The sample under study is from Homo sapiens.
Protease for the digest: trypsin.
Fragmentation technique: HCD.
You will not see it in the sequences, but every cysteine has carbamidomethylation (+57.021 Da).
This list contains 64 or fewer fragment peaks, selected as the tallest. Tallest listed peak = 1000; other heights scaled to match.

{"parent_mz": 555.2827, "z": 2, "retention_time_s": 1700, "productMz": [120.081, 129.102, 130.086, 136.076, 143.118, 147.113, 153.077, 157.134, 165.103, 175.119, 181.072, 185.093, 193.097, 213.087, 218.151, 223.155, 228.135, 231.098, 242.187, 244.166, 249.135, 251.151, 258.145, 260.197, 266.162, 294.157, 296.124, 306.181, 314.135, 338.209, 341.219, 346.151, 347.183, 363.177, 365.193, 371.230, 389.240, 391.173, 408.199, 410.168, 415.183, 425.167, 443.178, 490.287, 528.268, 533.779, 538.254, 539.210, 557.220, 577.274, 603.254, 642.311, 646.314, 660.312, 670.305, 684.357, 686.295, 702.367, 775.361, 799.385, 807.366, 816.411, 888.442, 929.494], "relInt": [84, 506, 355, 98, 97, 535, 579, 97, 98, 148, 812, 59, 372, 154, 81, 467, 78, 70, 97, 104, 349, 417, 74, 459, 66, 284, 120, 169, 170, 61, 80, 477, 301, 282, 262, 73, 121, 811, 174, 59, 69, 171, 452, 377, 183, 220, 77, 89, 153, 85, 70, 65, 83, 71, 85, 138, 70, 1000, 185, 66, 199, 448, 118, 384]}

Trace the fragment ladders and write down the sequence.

The precursor at m/z 555.2827 with charge 2+ has a neutral mass of 1108.551 Da.

y ions read from the C-terminal end; the starting point is water plus a proton (19.018):
y1 147.113: +128.095 = K
y2 260.197: +113.084 = L/I
y3 389.240: +129.043 = E
y4 490.287: +101.047 = T
y6 702.367: +212.080 = a gap consistent with D + P
y7 816.411: +114.044 = N
y8 929.494: +113.083 = L/I
Interval from the last y ion to the full peptide (MH+): 180.06 = H with the terminal +43.01

b ions, from the N-terminus, starting at a proton (1.007):
b1 181.072: +180.065 = H with the terminal +43.01
b2 294.157: +113.085 = L/I
b3 408.199: +114.042 = N

These steps get as far as (+43.01)-HLN[212.080 Da]TELK, leaving the gaps open. Any L could be I.

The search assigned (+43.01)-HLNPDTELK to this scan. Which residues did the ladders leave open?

Gap 212.080 -> PD (212.080)
Total: 1108.551 Da calculated, 1108.551 Da from the precursor.

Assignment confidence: very strong, 99%
Fragment matches: 129.102: y1-H2O | 130.086: y1-NH3 | 147.113: y1 | 153.077: a1 | 181.072: b1 | 185.093: internal-PD-CO | 213.087: internal-PD | 228.135: internal-LN | 231.098: internal-TE | 242.187: y2-H2O | 260.197: y2 | 266.162: a2 | 294.157: b2 | 296.124: internal-PDT-H2O | 314.135: internal-PDT | 371.230: y3-H2O | 389.240: y3 | 391.173: b3-NH3 | 408.199: b3 | 443.178: internal-PDTE | 490.287: y4 | 603.254: b5-NH3 | 684.357: y6-H2O | 702.367: y6 | 799.385: y7-NH3 | 816.411: y7 | 929.494: y8